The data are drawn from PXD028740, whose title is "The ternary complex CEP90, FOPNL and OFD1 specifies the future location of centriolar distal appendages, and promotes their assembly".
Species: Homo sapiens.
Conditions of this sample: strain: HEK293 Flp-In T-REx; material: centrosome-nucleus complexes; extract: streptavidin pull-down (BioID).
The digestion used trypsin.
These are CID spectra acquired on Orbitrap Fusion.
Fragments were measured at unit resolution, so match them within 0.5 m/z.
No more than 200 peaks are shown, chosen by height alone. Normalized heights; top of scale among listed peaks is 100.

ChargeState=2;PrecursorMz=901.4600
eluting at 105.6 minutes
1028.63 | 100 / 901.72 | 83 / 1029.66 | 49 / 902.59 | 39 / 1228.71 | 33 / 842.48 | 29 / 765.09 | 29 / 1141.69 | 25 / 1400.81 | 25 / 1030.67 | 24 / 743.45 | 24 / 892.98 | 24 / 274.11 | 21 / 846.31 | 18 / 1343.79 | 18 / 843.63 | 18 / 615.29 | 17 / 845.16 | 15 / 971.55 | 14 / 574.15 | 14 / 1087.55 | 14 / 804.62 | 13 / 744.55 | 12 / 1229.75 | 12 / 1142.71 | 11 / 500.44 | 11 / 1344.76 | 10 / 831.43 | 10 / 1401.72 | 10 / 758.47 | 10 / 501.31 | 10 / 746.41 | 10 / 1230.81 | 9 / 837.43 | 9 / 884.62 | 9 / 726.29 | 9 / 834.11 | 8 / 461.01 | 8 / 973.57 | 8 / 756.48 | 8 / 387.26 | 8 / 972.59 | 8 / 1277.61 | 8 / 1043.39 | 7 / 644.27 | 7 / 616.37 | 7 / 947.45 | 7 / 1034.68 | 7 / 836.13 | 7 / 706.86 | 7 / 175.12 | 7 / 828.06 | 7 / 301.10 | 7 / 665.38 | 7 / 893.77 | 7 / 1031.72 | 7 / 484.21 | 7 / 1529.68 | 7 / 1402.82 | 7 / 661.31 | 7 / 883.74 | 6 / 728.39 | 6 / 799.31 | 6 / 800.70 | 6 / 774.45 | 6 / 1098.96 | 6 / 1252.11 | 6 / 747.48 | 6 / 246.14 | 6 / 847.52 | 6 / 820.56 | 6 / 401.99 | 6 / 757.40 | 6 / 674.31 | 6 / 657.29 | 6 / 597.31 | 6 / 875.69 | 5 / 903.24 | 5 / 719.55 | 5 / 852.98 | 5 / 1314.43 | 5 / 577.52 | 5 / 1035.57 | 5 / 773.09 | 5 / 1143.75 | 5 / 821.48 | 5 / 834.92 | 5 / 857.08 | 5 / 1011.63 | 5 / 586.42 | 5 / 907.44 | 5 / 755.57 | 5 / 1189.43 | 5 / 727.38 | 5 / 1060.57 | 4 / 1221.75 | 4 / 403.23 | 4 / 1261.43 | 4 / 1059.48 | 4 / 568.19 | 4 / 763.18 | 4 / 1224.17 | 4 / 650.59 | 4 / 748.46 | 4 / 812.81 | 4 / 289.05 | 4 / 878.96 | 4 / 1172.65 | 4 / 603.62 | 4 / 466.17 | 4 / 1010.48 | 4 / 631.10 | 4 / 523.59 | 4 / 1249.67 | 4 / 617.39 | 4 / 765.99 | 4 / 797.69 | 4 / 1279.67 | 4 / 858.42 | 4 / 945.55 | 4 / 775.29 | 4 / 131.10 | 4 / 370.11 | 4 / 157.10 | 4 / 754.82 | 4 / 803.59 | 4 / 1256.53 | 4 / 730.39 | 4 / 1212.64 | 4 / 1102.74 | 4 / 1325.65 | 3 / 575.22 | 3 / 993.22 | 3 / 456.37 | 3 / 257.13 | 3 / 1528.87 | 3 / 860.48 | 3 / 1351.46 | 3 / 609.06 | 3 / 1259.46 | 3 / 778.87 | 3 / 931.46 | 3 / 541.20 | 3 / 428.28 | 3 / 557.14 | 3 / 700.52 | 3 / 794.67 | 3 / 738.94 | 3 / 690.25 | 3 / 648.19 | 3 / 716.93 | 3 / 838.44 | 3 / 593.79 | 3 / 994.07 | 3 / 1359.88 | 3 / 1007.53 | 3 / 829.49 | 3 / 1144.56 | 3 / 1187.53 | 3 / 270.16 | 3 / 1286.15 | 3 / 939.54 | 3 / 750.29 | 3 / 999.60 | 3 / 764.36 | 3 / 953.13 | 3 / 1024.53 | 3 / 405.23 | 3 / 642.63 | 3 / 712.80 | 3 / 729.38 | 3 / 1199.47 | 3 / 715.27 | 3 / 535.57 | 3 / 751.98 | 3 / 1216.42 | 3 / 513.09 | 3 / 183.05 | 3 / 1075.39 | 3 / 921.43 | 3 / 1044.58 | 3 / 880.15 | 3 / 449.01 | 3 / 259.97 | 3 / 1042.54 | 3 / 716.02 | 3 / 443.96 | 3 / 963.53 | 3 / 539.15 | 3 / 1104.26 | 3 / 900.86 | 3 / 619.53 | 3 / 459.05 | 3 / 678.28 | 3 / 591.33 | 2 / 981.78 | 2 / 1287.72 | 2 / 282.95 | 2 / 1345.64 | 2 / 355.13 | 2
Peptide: LC[+57.0215]QGDSLGEVQDLLVR (confident, 99%)
PTMs: carbamidomethylation on C2
Chemical formula: C75H128N22O27S
Calculated mass: 1800.9040 Da
Mass error: +0.8 ppm
Explained intensity: 39%
Bonds covered: 14 of 15
Protein: Bromodomain adjacent to zinc finger domain protein 2A (BAZ2A, Q9UIF9)
Species: Homo sapiens
Neutral mass: 1800.905 Da
Cleavage: one end was not made by the enzyme
Residues whose order the peaks leave open: L14-V15
Ion assignments: y1-H2O+ (157.10) | y1+ (175.12) | a2+ (246.14) | b2+ or y2+ (274.11) | y3+ (387.26) | y4+ (500.44) | b5+ (574.15) | b5+ 13C (575.22) | y5+ (615.29) | y5+ 13C (616.37) | b6-NH3+ (644.27) | b6+ (661.31) | y6+ (743.45) | y6+ 13C (744.55) | a7+ (746.41) | y14++ (765.09) | b8+ (831.43) | y7+ (842.48) | y7+ 13C (843.63) | y15++ (845.16) | y8+ (971.55) | y8+ 13C (972.59) | y9+ (1028.63) | y9+ 13C (1029.66) | b10+ (1059.48) | y10+ (1141.69) | y10+ 13C (1142.71) | b11+ (1187.53) | y11+ (1228.71) | y11+ 13C (1229.75) | y12+ (1343.79) | y12+ 13C (1344.76) | y13+ (1400.81) | y13+ 13C (1401.72)